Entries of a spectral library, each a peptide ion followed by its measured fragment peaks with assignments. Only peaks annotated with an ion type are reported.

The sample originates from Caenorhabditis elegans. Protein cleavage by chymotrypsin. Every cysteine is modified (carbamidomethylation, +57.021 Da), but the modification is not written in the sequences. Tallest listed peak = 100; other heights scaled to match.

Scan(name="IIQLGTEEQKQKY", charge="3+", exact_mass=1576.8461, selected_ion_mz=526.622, mz_values=[136.076, 182.081, 199.181, 227.176, 310.177, 355.234, 385.256, 420.225, 438.236, 566.330, 667.342, 694.388, 823.432, 952.473, 1053.523, 1092.535, 1110.543, 1223.626, 1334.669], intensity_values=[18, 28, 100, 20, 28, 16, 8, 8, 7, 16, 20, 9, 17, 11, 6, 10, 54, 27, 40], annotation=["immonium Y", "y1", "a2", "b2", "y2", "b3", "int KQK", "y3-H2O", "y3", "y4", "y11-H2O^2", "y5", "y6", "y7", "y8", "y9-H2O", "y9", "y10", "y11-NH3"])
Assignment confidence: almost certain, 99%

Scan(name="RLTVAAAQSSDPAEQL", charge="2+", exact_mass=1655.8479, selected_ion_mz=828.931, mz_values=[242.150, 260.160, 284.124, 298.139, 329.147, 358.174, 371.240, 426.199, 442.314, 470.310, 540.271, 541.347, 557.293, 584.390, 612.383, 655.425, 683.420, 783.484, 794.454, 811.479, 870.515, 898.513, 957.549, 985.548, 1082.562, 1100.569, 1240.663, 1268.652, 1369.708, 1397.698], intensity_values=[27, 8, 5, 21, 3, 4, 3, 13, 5, 6, 4, 12, 14, 7, 15, 7, 17, 8, 3, 15, 4, 5, 6, 6, 7, 100, 10, 8, 9, 14], annotation=["y2-H2O", "y2", "int DPA", "int PAE", "int AEQ", "int AAQS", "b3", "int PAEQ", "a4", "b4", "y5-NH3", "b5", "y5", "a6", "b6", "a7", "b7", "a8", "b8-NH3", "b8", "a9", "b9", "a10", "b10", "b11-H2O", "b11", "a13", "b13", "a14", "b14"])
Assignment confidence: almost certain, 99%

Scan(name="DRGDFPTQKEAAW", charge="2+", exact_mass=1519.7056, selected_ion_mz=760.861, mz_values=[159.092, 173.092, 199.108, 201.087, 205.097, 212.103, 230.114, 255.109, 276.135, 311.172, 327.167, 329.157, 329.182, 400.220, 427.158, 444.184, 563.258, 591.253, 604.310, 655.341, 771.343, 789.353, 889.418, 899.401, 917.413, 1045.506, 1146.558, 1156.540, 1174.552, 1217.593, 1245.588, 1316.622], intensity_values=[9, 7, 7, 9, 36, 19, 11, 9, 19, 7, 10, 11, 11, 14, 11, 100, 10, 90, 10, 7, 27, 42, 40, 9, 91, 21, 10, 35, 47, 7, 23, 13], annotation=["immonium W", "int EA-CO", "int PT", "int EA", "y1", "int TQ-H2O", "int TQ", "b2-NH3", "y2", "int KEA-H2O", "int PTQ", "b3", "int KEA", "int KEAA", "b4-NH3", "b4", "a5", "b5", "y5", "int PTQKEA", "b7-H2O", "b7", "a8", "b8-H2O", "b8", "b9", "a10", "b10-H2O", "b10", "a11", "b11", "b12"])
Assignment confidence: almost certain, 99%